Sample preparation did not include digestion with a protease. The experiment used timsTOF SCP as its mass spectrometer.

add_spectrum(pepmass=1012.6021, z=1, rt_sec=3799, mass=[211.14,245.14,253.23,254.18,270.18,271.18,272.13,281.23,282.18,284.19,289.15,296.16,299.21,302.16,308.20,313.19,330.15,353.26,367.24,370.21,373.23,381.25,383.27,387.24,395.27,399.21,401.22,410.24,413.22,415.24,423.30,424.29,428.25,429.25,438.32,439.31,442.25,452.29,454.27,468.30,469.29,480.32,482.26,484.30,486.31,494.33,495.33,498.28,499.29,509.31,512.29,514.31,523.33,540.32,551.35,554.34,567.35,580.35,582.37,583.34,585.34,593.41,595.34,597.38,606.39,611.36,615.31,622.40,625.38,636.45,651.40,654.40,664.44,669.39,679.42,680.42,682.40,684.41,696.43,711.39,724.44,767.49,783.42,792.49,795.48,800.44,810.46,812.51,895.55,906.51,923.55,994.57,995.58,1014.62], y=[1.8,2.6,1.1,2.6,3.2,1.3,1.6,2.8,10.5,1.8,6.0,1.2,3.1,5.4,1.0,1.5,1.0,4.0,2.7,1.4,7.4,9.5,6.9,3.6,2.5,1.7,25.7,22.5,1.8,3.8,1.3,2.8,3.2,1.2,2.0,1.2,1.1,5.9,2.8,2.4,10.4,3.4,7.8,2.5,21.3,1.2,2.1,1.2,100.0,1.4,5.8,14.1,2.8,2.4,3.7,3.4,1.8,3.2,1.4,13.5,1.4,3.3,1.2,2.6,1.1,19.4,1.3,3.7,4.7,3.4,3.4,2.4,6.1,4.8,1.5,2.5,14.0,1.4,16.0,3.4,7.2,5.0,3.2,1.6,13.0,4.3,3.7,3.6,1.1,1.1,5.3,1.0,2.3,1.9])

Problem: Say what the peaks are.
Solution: y3 +AQA (289.15) | y5 +PL (499.29) | y7 +GL (669.39) | y8 +M (800.44) | b4 (401.22) | b5 +L (514.31) | b6 +P (611.36) | b7 +L (724.44) | b8 +A (795.48) | b9 +Q (923.55) | y5-NH3 (482.26) | y6-NH3 (595.34) | y8-NH3 (783.42) | b9-NH3 (906.51) | a4 (373.23) | a5 (486.31) | a8 (767.49) | a9 (895.55) | prec-H2O (994.57) | prec-NH3 (995.58) | internal-LP (211.14) | internal-LM (245.14) | internal-PLA (282.18) | internal-LMG (302.16) | internal-LAQ (313.19) | internal-GLPL (381.25) | internal-LPLA (395.27) | internal-MGLP (399.21) | internal-PLAQ (410.24) | internal-LMGL (415.24)

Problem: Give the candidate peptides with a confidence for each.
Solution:
* VLMGLPLAQA | 99%

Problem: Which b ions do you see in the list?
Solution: b4, b5, b6, b7, b8 and b9.

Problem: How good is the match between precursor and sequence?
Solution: We calculate m/z 1012.5860, so the error is +15.9 ppm.